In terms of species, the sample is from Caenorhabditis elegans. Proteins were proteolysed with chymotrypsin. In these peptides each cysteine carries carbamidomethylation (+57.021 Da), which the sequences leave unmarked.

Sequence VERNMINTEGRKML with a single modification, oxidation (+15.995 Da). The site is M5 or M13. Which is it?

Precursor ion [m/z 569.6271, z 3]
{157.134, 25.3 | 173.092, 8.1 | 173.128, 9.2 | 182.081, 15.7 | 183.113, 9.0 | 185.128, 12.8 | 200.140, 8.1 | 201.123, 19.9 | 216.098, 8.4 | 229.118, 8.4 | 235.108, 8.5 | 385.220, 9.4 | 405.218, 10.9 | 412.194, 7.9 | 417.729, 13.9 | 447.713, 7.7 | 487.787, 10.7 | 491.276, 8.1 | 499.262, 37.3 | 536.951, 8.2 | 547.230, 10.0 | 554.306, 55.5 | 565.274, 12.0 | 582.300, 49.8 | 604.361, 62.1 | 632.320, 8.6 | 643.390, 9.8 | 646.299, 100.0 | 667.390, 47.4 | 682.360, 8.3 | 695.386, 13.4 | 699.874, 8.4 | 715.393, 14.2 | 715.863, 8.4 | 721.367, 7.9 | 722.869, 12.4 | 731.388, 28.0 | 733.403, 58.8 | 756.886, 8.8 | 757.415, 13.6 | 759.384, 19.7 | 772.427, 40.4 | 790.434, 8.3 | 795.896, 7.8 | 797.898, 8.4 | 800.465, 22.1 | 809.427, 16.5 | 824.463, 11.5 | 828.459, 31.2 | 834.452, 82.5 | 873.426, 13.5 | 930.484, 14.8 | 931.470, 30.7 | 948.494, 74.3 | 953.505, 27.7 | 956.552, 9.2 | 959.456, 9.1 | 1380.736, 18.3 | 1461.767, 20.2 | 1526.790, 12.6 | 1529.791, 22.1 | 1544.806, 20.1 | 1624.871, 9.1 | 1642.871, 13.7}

The modified residue is M5: VERNM[Oxidation]INTEGRKML. The evidence from b5+ at 646.299, y7+ at 834.452 and y8+ at 948.494 fits M5 and not M13.

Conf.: 0.99
Fragment annotation: {"b5+": 646.299, "y7+": 834.452, "y8+": 948.494, "y5+": 604.361, "y6+": 733.403, "b5-CH4SO+": 582.300, "b4+": 499.262, "y8-NH3+": 931.470, "a6+": 731.388, "a2+": 201.123, "b6+": 759.384, "b12-CH4SO+": 1380.736, "b7-CH4SO+": 809.427, "y8-H2O+": 930.484, "y6-H2O+": 715.393, "y7++": 417.729, "b7+": 873.426, "b6-CH4SO+": 695.386, "b12++": 722.869, "int ERNM[Oxidation]": 547.230, "b3+": 385.220, "b2+": 229.118, "int NT": 216.098, "y13-NH3++": 795.896}